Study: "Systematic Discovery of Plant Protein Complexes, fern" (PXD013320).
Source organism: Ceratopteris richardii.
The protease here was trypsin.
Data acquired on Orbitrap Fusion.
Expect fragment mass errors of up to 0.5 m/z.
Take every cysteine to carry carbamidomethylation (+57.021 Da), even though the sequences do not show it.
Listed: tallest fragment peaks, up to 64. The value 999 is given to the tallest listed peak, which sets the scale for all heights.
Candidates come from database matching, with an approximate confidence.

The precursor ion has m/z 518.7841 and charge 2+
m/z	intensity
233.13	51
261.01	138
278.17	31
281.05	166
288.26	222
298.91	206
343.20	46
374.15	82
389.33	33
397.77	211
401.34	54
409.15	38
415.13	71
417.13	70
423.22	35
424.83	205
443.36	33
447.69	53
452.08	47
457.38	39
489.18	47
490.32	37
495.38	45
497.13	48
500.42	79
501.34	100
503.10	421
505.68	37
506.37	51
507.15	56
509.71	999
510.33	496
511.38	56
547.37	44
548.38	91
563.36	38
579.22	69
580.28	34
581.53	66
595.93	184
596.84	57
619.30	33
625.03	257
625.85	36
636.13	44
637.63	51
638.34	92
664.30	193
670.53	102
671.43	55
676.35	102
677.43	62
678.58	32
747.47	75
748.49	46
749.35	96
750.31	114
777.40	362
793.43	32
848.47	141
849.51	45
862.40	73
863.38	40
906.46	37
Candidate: GMTAQFLLR (almost certain, 99%)
Calculated monoisotopic mass: 1035.5535 Da | Matched intensity: 34% | Bonds covered: 7 of 8 | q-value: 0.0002 | From protein: Probable quinone oxidoreductase (KP509_16G055800, A0A8T2T4R8) | Protein positions: 170-178 | Species: Ceratopteris richardii | Order taken from the database: G1-M2
Peak assignments: 288.26 -> y2, 343.20 -> b4-18, 374.15 -> y6^2, 401.34 -> y3, 424.83 -> y7^2, 489.18 -> b5, 509.71 -> precursor-18^2, 548.38 -> y4, 619.30 -> b6-17, 676.35 -> y5, 747.47 -> y6, 748.49 -> y6 13C, 749.35 -> b7, 848.47 -> y7, 849.51 -> y7 13C, 862.40 -> b8, 863.38 -> b8 13C